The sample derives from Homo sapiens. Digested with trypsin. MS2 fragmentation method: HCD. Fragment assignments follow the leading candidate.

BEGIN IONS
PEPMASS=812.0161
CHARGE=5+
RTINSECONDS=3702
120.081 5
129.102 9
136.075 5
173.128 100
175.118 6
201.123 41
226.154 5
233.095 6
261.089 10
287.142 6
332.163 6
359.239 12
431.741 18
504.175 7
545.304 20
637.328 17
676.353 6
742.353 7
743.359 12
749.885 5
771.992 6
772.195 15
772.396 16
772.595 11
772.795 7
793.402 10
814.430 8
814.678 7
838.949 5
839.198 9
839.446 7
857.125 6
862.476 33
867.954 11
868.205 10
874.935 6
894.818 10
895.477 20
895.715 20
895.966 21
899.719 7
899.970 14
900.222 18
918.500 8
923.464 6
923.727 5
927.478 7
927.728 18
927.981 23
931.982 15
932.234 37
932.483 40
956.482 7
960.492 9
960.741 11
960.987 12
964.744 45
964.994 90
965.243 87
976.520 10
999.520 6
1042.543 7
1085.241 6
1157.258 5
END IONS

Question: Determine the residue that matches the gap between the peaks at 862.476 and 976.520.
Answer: The two peaks differ by 114.044; this matches asparagine (N), residue mass 114.043.

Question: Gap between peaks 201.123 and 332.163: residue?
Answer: The peaks are 131.040 apart, matching methionine (M) with residue mass 131.040.

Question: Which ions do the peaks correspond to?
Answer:
y1: 175.118
y3: 359.239
y5: 637.328
y7: 862.476
y7 2+: 431.741
y8: 976.520
y9 2+: 545.304
y11 2+: 676.353
y12 2+: 749.885
y13 2+: 793.402
y14 2+: 874.935
y20 3+: 857.125
y21 3+: 894.818
y22 3+: 918.500
y24 3+: 999.520
y25 3+: 1042.543
y26 3+: 1085.241
y31 5+: 771.992
b2: 201.123
b3: 332.163
a2: 173.128
int MEQD: 504.175
F immonium: 120.081
Y immonium: 136.075
y31 5+ isotope: 772.195
y31 5+ 2nd isotope: 772.396
y31 5+ 3rd isotope: 772.595

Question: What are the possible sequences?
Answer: SLMEQDVKENEALLLRFKYYSFFDLNPKYDAIR, 99%